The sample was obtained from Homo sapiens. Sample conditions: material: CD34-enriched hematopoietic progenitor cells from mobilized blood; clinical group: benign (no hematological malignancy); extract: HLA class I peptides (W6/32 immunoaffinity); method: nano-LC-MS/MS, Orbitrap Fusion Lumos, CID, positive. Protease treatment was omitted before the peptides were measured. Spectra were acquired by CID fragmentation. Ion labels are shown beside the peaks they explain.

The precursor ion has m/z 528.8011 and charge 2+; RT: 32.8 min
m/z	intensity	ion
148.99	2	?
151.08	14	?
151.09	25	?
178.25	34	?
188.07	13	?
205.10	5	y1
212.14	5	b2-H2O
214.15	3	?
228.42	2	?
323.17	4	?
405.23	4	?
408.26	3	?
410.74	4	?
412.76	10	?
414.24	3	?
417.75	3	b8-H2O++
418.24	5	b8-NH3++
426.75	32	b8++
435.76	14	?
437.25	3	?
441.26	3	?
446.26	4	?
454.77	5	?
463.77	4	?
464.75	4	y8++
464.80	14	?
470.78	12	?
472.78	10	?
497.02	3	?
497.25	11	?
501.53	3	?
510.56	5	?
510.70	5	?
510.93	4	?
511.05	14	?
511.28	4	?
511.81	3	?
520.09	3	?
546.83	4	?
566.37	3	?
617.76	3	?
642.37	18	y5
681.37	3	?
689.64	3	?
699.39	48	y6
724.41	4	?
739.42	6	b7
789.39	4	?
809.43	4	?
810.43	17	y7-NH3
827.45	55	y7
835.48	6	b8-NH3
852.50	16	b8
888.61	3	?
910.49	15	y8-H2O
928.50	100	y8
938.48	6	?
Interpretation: KTQGPRALW
Confidence in the match: almost certain, 99%
Precursor mass error: +0.0 ppm
Intensity explained: 54%
Measured neutral mass: 1055.588 Da
Residues the ladder does not order: P5-A7